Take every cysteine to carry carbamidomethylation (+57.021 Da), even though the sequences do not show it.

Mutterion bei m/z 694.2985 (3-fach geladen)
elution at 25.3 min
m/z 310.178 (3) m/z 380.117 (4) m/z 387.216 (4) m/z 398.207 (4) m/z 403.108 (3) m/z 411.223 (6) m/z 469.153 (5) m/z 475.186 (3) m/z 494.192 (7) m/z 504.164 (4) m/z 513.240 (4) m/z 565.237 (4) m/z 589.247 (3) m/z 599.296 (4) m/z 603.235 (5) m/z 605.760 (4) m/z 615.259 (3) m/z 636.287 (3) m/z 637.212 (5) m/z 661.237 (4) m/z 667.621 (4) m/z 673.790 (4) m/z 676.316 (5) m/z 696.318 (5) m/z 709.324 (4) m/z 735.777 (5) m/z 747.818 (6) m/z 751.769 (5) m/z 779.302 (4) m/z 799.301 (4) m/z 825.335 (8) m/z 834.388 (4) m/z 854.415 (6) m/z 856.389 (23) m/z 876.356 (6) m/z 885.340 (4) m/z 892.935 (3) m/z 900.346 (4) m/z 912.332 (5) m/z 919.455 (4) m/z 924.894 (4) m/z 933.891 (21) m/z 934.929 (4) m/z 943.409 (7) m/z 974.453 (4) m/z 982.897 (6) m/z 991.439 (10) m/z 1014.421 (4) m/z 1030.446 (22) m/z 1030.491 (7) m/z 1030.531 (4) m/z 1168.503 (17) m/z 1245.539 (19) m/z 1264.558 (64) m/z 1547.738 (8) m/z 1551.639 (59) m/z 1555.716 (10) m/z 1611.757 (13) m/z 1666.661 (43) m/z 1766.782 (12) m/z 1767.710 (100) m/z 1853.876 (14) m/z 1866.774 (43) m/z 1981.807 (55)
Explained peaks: {"y2": 310.178, "internal-DGDD": 403.108, "y3": 411.223, "y5": 599.296, "y13^2+": 747.818, "b8-H2O": 799.301, "y7": 856.389, "y17-H2O^2+": 924.894, "y17^2+": 933.891, "y8": 943.409, "y18-NH3^2+": 982.897, "y9": 1030.446, "y11": 1264.558, "y14": 1551.639, "y15": 1666.661, "y16": 1767.710, "y17": 1866.774, "y18": 1981.807}
Proposed peptide: VDVTDGDDPHSSPCSTTYK
Confidence: almost certain
Mods: only the fixed ones
Chemical formula: C85H129N23O36S
Mass error: +2.2 ppm
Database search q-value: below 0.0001
Neutral mass: 2079.874 Da
Order not shown by the fragments: P9-H10, P13-C14, S15-T16, Y18-K19

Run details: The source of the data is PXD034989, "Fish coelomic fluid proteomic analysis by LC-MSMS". Enzymatic digestion was performed using trypsin. Measured on timsTOF Pro.